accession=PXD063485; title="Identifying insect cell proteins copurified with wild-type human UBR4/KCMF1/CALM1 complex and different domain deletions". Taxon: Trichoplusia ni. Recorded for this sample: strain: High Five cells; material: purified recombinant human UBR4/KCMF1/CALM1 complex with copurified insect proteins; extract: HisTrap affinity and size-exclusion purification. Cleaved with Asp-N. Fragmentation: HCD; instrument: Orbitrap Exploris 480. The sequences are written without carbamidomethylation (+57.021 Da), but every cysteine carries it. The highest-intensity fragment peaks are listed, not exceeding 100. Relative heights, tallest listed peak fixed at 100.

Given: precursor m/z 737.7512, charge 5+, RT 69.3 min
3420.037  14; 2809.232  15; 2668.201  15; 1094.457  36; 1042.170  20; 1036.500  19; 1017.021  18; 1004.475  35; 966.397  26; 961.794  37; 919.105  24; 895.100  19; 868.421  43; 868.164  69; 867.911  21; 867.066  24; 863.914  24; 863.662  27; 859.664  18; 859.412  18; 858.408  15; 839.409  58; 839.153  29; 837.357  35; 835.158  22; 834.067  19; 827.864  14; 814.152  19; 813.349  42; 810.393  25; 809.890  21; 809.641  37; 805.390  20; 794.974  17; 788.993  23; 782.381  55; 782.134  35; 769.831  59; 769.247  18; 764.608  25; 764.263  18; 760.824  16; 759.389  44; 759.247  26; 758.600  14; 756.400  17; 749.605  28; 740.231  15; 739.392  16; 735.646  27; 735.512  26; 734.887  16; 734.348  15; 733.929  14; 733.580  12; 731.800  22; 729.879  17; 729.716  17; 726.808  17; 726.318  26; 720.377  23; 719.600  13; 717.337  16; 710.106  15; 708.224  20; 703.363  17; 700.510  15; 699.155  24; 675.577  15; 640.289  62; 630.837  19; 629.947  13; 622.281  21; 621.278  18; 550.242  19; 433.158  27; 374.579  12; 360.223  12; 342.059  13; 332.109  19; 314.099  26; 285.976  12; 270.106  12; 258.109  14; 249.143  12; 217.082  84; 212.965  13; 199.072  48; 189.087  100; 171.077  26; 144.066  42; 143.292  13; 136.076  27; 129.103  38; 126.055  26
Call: DTDTQLQEALAKARSSAATTSSGDGKQESEASRQC (0.90)
Precursor error: +7.2 ppm; Intensity explained: 32%; Cleavages seen: 16 of 34; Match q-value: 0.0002; Taxon: Trichoplusia ni; Precursor neutral mass: 3683.720 Da; Order taken from the database: D1-T2, E8-A9, L10-T20, G23-D24, G25-K26, S29-E30, S32-C35
Marked peaks:
  550.242 y4
  621.278 y5
  837.357 y7
  966.397 y8
  1094.457 y9
  640.289 y11^2+
  726.318 y13^2+
  769.831 y14^2+
  813.349 y15^2+
  895.100 y26^3+
  961.794 y28^3+
  1004.475 y29^3+
  1042.170 y30^3+
  217.082 b2
  332.109 b3
  433.158 b4
  760.824 y14-H2O^2+
  199.072 b2-H2O
  314.099 b3-H2O
  189.087 a2
  734.348 precursor-NH3^5+